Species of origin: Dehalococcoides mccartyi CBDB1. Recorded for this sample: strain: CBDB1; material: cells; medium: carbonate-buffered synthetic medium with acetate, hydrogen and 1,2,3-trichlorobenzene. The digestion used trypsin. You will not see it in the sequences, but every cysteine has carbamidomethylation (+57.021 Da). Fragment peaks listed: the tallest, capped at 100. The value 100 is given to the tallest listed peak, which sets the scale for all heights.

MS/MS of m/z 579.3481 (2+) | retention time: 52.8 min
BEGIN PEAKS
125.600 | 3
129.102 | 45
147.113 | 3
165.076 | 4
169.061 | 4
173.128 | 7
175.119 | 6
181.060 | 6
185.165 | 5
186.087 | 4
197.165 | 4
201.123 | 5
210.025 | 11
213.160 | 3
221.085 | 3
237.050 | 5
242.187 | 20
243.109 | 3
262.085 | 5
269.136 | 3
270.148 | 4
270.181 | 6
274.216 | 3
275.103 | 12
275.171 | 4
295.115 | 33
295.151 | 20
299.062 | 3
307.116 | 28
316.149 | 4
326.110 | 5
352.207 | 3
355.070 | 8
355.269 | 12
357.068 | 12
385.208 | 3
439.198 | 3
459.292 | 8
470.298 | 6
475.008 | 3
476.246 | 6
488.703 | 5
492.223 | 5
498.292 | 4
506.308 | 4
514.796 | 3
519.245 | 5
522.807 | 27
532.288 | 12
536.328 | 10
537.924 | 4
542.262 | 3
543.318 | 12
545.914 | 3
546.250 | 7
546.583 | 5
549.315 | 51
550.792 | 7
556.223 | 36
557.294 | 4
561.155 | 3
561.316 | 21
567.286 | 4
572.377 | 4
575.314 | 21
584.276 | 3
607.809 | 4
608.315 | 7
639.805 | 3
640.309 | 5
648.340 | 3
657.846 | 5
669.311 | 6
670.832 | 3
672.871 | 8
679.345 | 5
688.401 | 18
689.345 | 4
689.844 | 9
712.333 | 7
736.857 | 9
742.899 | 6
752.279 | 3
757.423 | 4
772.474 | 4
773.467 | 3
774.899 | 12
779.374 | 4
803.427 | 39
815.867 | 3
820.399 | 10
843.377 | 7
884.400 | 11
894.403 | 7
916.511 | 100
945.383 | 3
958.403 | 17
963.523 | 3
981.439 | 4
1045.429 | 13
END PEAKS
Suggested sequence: LKLDIVTAER
Conf.: near certain
PTMs: none
Precursor mass error: +0.1 ppm
Explained intensity: 27%
Backbone bonds with an ion: 7 of 9
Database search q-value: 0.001
Organism: Dehalococcoides mccartyi
Stretches of unproven order: T7-E9
Ions assigned: 175.12 y(1); 476.25 y(4); 575.31 y(5); 688.40 y(6); 803.43 y(7); 916.51 y(8); 522.81 y(9)^2; 242.19 b(2); 355.27 b(3); 470.30 b(4)